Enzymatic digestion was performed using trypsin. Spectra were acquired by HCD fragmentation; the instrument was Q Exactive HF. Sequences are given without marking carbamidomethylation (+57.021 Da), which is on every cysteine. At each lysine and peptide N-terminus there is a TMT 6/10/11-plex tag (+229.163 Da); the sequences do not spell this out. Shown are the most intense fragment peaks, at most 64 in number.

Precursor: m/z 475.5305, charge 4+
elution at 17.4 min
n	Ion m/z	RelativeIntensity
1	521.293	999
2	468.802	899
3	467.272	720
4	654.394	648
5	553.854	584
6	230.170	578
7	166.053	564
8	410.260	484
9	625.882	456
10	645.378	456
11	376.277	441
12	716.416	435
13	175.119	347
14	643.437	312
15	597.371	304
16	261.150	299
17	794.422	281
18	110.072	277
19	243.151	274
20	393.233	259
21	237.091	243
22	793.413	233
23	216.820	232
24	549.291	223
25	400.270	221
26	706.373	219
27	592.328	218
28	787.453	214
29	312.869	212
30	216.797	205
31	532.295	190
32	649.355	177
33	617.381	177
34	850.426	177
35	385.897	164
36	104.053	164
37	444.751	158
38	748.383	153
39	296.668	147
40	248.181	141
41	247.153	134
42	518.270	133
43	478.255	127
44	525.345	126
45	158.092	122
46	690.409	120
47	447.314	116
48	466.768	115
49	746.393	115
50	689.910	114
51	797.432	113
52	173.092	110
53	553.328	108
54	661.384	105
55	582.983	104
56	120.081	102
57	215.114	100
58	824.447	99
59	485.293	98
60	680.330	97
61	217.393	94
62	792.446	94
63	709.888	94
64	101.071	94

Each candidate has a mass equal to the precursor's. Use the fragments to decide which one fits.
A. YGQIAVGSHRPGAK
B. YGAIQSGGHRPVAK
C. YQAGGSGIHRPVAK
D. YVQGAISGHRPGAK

Answer: C
Matching b and y ions: 3 for A, 9 for B, 19 for C and 3 for D.

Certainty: near certain
Annotated peaks:
| m/z | ion |
|---|---|
| 101.07 | Q immonium |
| 110.07 | H immonium |
| 230.17 | tag ion |
| 312.87 | y_6³⁺ |
| 376.28 | y_1 |
| 393.23 | b_1 |
| 400.27 | y_5²⁺ |
| 447.31 | y_2 |
| 468.80 | y_6²⁺ |
| 521.29 | b_2 |
| 525.35 | y_7²⁺ |
| 553.85 | y_8²⁺ |
| 592.33 | b_3 |
| 597.37 | y_9²⁺ |
| 625.88 | y_10²⁺ |
| 643.44 | y_4 |
| 645.38 | y_11-H2O²⁺ |
| 649.36 | b_4 |
| 654.39 | y_11²⁺ |
| 689.91 | y_12²⁺ |
| 690.41 | y_12²⁺+i |
| 706.37 | b_5 |
| 793.41 | b_6 |
| 850.43 | b_7 |